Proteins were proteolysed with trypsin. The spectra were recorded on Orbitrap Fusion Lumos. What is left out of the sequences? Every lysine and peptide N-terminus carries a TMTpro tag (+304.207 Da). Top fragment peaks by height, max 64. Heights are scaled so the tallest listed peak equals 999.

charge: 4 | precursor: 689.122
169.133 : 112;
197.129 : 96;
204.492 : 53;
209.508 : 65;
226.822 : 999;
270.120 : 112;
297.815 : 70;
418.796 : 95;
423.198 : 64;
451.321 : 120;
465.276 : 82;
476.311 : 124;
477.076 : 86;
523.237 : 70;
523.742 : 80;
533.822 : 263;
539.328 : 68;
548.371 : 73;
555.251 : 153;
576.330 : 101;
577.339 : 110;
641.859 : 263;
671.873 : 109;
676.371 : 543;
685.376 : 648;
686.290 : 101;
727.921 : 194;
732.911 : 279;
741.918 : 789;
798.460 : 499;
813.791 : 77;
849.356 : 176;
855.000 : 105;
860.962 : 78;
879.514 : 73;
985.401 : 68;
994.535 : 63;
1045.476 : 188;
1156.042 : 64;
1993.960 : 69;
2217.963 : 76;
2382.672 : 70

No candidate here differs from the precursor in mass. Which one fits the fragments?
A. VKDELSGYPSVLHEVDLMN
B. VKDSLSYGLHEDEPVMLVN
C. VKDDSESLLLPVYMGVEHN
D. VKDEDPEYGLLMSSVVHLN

VKDDSESLLLPVYMGVEHN, candidate C. Matching b and y ions: 2 for A, 4 for B, 15 for C and 2 for D.

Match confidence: near certain, 99%
Matched peaks: {"y2": 270.120, "y5": 555.251, "y6": 686.290, "y7": 849.356, "y9": 1045.476, "y9 2+": 523.237, "b2 2+": 418.796, "b3 2+": 476.311, "b4 2+": 533.822, "b5 2+": 577.339, "b6 2+": 641.859, "b7 2+": 685.376, "b8 2+": 741.918, "b9 2+": 798.460, "b10 2+": 855.000, "b7-H2O 2+": 676.371, "b8-H2O 2+": 732.911, "int. PV-CO": 169.133, "int. PV": 197.129, "int. GVEH": 423.198, "y9 2+ M+1": 523.742}